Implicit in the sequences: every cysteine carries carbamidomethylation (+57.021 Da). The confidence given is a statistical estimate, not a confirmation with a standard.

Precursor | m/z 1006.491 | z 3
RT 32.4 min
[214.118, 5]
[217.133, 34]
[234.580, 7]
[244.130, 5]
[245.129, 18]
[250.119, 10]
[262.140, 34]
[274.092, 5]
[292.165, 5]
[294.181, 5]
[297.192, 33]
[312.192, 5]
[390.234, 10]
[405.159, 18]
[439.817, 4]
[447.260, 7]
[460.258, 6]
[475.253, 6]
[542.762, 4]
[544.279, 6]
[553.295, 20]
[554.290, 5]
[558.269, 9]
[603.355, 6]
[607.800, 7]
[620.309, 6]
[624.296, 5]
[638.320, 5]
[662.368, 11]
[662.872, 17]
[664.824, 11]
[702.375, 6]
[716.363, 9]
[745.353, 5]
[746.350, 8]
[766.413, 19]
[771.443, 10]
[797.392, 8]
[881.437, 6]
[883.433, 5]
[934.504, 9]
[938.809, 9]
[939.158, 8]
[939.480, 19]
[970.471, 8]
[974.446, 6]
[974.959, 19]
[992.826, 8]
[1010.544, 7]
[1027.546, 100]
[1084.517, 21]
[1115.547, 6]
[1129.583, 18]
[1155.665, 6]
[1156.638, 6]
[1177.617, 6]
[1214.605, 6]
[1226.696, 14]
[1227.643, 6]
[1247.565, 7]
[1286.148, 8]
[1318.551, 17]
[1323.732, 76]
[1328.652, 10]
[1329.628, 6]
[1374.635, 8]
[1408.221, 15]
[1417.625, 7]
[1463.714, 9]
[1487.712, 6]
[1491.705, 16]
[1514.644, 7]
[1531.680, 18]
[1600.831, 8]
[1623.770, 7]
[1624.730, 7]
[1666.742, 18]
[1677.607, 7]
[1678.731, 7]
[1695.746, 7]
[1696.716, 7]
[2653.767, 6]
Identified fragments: 1027.546 = y(8), 1323.732 = y(11), 262.140 = y(2), 297.192 = int PAK, 553.295 = y(4), 766.413 = int PTLYYK, 1531.680 = b(13), 662.872 = y(11)²⁺ iso1, 1318.551 = b(11), 1226.696 = y(10), 662.368 = y(11)²⁺, 390.234 = y(3), 938.809 = y(24)³⁺, 716.363 = y(5), 1600.831 = y(13), 1514.644 = b(13)-NH3, 1417.625 = b(12), 1115.547 = y(19)²⁺, 460.258 = int YPAK, 475.253 = int PTLY, 638.320 = int PTLYY, 294.181 = int PTL-H2O, 244.130 = y(2)-H2O, 312.192 = int PTL
Best hit: [Carbamyl]-CPFPSRPDNGFVNYPAKPTLYYKDK
Confidence: 90%
Other possibilities: none
Elemental formula: C139H201N35O39S | Theoretical neutral mass: 3016.4542 Da | Explained intensity: 46% | From protein: Beta-2-glycoprotein 1 (APOH, P02749) | Residues: 205-229 | Neutral mass: 3016.451 Da | Stretches of unproven order: P2-R6, P7-F11, A16-K17, P18-L20, D24-K25

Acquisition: Origin (species): Homo sapiens. Experimental condition: material: lung tissue; clinical group: lung squamous cell carcinoma tumor; method: label-free LC-MS/MS, Q Exactive, basic reversed-phase fractionation; fraction: bRPLC fraction 08. Enzymatic digestion was performed using trypsin. Peptide fragmentation: HCD.